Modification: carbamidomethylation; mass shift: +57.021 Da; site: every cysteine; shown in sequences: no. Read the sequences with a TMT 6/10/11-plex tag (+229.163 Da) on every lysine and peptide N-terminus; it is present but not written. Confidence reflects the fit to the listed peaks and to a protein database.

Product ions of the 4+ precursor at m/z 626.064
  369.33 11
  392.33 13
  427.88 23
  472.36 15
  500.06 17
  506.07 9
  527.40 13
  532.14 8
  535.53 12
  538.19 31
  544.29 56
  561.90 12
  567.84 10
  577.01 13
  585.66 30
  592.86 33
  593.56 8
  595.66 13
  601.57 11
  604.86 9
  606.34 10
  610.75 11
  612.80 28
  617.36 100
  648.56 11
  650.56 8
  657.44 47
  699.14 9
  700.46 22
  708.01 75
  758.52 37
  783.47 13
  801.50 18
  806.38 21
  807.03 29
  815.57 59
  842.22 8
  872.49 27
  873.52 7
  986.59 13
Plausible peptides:
* EIIDTANTTEMNSDHHSK, confident, 99%
Mods: only the fixed ones | Formula: C98[13C]8H171N27[15N]2O38S | Explained intensity: 55% | Protein's organism: Homo sapiens | Residues whose order the peaks leave open: E1-I2, I3-D4, N12-D14, H15-K18
Peak assignments: 369.33 y4^2, 472.36 b2, 506.07 y11^3, 527.40 y7^2, 544.29 y12^3, 567.84 y13^3, 592.86 y8^2, 601.57 y14^3, 650.56 b10-H2O^2, 657.44 y9^2, 700.46 b4, 708.01 y10^2, 758.52 y11^2, 783.47 b5-H2O, 801.50 b5, 815.57 y12^2, 842.22 y13-H2O^2, 872.49 b6, 873.52 b6 M+1, 986.59 b7

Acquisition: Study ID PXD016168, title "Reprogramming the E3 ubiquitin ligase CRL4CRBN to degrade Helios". Sample: Homo sapiens. Recorded for this sample: run type: fraction series; strain: Jurkat; material: cells; health: T-cell acute lymphoblastic leukemia cell line; time: 4 hours; tmt channels: vehicle (DMSO) x3, ALV1 1 µM, ALV2 1 µM; fraction: 10. Digestion enzyme: trypsin. The instrument in this experiment was Orbitrap Fusion Lumos; ions were fragmented by CID. Fragment tolerance: 0.5 m/z.